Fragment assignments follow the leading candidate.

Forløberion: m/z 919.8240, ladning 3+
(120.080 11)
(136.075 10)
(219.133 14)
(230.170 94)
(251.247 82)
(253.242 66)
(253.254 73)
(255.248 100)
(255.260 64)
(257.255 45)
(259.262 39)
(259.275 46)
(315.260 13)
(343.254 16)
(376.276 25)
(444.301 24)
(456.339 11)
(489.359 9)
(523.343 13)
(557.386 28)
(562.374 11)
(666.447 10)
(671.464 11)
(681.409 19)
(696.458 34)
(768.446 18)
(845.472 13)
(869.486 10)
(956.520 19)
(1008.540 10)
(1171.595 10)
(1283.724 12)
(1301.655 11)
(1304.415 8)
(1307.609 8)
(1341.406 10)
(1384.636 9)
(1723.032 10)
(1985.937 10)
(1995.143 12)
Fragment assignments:
- y1, 376.276
- y2, 523.343
- y4, 681.409
- y5, 768.446
- y6, 869.486
- y7, 956.520
- b1, 343.254
- b2, 444.301
- b3, 557.386
- b9, 1283.724
- b4-17, 696.458
- a1, 315.260
- immonium F, 120.080
- cleaved tag, 230.170
Best hit: [TMT6plex]-ITIRPPFNDEM[Oxidation]ELSTSGTFK[TMT6plex] 99%
Formula: C117[13C]8H199N27[15N]2O38S
Precursor mass error: +1.5 ppm
Share of listed intensity explained: 32%
Backbone bonds with an ion: 10 of 19
Source protein: VWFD domain-containing protein (MGAL_10B075027, A0A8B6DL53)
Neutral mass: 2756.450 Da
Probable co-eluting peptide: [TMT6plex]-TILC[Carbamidomethyl]QYYPTEIGDYHISVK[TMT6plex], charge 3, m/z 920.16; its peaks: y3 562.374, b5 845.472, b6 1008.540, b7 1171.595

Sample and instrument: Taxonomy: Mytilus galloprovincialis. The sample: material: oocytes; multiplexed conditions: seawater control, DMSO 1.5 M, ethylene glycol 1.5 M, each cryoprotectant with flash freezing or monitored slow freezing; fraction: 6. Enzyme: trypsin. MS used: LTQ Orbitrap Elite.